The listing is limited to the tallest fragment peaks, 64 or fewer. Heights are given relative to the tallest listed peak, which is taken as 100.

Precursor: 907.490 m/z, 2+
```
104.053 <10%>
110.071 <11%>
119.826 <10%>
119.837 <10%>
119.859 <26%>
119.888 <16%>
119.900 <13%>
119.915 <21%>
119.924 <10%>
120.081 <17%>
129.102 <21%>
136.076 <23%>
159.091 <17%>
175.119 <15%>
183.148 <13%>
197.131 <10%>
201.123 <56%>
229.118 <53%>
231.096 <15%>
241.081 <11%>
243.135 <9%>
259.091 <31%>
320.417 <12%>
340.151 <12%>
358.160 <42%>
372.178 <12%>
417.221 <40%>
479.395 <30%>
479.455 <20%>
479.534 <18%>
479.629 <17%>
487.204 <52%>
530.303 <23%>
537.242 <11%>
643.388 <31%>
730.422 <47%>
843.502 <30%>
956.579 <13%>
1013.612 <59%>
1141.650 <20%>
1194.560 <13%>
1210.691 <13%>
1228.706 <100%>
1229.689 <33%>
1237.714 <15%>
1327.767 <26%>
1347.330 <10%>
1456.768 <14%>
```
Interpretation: DIEEVSQGLLSLLGANR (prob. 0.99)
Chemical formula: C77H132N22O28
Bonds covered: 12 of 16
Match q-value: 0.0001
Measured neutral mass: 1812.965 Da
Fragment assignments: y1+ 175.119 | y4+ 417.221 | y5+ 530.303 | y6+ 643.388 | y7+ 730.422 | y8+ 843.502 | y9+ 956.579 | y10+ 1013.612 | y12+ 1228.706 | y13+ 1327.767 | b2+ 229.118 | b3+ 358.160 | b4+ 487.204 | y12-H2O+ 1210.691 | b3-H2O+ 340.151 | a2+ 201.123 | internal-EE-CO 231.096 | internal-EE-H2O 241.081 | internal-IE 243.135 | internal-EE 259.091 | internal-IEE 372.178

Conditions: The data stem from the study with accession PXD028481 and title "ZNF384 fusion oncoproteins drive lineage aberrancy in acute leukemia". The sample comes from Homo sapiens. Digest: trypsin. Peptides were fragmented with HCD and the spectra were recorded on Q Exactive.